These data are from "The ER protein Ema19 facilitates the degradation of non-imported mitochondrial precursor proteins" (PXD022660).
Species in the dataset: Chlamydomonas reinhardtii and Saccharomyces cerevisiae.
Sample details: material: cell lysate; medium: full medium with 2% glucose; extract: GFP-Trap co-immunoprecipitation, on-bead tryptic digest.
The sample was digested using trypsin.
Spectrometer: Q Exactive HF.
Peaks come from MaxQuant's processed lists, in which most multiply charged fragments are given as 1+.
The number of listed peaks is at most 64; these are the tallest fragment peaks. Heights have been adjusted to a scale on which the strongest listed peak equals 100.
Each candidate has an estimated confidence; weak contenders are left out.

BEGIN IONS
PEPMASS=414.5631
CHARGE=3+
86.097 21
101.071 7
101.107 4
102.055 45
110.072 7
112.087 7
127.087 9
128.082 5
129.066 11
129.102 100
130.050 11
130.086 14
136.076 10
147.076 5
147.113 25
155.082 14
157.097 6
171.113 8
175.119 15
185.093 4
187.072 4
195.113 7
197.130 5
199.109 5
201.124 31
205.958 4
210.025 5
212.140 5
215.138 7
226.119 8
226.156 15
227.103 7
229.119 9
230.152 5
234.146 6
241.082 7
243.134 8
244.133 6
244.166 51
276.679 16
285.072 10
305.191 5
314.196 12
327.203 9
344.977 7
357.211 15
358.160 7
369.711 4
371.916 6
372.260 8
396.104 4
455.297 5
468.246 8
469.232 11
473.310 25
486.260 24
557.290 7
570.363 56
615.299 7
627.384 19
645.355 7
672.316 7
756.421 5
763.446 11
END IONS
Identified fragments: y1 +K (147.113), y2 +P (244.166), y3 +K (372.260), y4 +T (473.310), y5 +P (570.363), y6 +G (627.384), y6++ (314.196), y7 +E (756.421), y10++ +DLE (557.290), b2 +KD (244.133), b3 +L (357.211), b4 +E (486.260), b5 +E (615.299), b6 +G (672.316), y1-H2O (129.102), y1-NH3 (130.086), y2-H2O (226.156), y4-H2O (455.297), y5-H2O++ (276.679), y6-H2O++ (305.191), y7-H2O++ (369.711), b2-H2O (226.119), b2-NH3 (227.103), b4-H2O (468.246), b4-NH3 (469.232), a1 (101.107), int(GP-CO) (127.087), int(GP) (155.082), int(PT-CO) (171.113), int(EG) (187.072), int(PT) (199.109), int(DL-CO) (201.124), int(TK-H2O) (212.140), int(LE-CO) (215.138), int(DL) (229.119), int(TK) (230.152), int(LE) (243.134), int(PTK) (327.203), int(DLE) (358.160), immonium L/I (86.097), immonium E (102.055)
Putative peptide: KDLEEGPTKPK - very high, 99%
Formula: C54H92N14O19
Calculated mass: 1240.6663 Da
Bond coverage: 10 of 10
Protein match: Peptidyl-prolyl cis-trans isomerase (FPR3, P38911)
Protein's organism: Saccharomyces cerevisiae